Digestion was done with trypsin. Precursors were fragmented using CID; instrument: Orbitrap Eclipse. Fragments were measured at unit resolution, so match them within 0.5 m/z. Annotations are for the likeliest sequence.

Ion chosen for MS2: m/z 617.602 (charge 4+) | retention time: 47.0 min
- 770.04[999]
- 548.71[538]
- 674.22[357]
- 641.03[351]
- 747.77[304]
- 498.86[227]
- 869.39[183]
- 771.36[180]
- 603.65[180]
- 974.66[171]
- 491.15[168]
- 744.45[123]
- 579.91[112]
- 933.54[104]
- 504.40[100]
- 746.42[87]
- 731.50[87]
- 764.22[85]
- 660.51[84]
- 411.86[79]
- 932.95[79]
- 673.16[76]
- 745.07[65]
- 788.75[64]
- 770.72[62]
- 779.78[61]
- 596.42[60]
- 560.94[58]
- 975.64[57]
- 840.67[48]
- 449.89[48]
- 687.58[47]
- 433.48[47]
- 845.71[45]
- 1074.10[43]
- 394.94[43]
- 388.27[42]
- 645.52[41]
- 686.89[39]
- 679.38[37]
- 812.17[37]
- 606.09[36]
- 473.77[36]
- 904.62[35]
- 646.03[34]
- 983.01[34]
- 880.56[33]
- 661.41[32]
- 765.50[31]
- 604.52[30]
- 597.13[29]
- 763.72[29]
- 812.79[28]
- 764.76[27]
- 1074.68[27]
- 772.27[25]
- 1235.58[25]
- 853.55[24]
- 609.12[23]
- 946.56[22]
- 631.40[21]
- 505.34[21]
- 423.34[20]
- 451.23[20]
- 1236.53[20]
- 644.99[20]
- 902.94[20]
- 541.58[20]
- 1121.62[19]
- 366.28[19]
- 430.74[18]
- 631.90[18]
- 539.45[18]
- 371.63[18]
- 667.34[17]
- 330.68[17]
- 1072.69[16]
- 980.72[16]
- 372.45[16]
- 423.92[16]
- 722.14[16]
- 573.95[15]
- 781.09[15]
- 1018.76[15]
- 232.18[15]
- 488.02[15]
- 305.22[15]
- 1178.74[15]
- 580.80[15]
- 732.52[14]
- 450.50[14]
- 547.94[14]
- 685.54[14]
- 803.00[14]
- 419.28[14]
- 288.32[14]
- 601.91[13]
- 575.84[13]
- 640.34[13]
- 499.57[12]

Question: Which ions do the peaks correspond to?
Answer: 491.15: y3++ | 674.22: y7++ | 747.77: y8++ | 498.86: y8+++ | 812.17: y9++ | 840.67: y10++ | 869.39: y11++ | 579.91: y11+++ | 904.62: y12++ | 504.40: b2 | 660.51: b4 | 731.50: b5 | 788.75: b6 | 845.71: b7 | 974.66: b8 | 744.45: b13++ | 641.03: b14+++ | 548.71: y2 or y4++ | 603.65: b3 or y12+++ | 505.34: b2 M+1 | 661.41: b4 M+1 | 732.52: b5 M+1 | 975.64: b8 M+1

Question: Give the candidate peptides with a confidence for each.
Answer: (tmtpro)-QAVGAGGEFGGHDK(tmtpro)PK(tmtpro) (very high)

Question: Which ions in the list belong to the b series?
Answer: b2, b4, b5, b6, b7, b8, b13 and b14.

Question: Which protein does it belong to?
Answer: Vesicular inhibitory amino acid transporter (Slc32a1, O35633), residues 100 to 115.

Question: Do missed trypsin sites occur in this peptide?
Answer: Count: 0.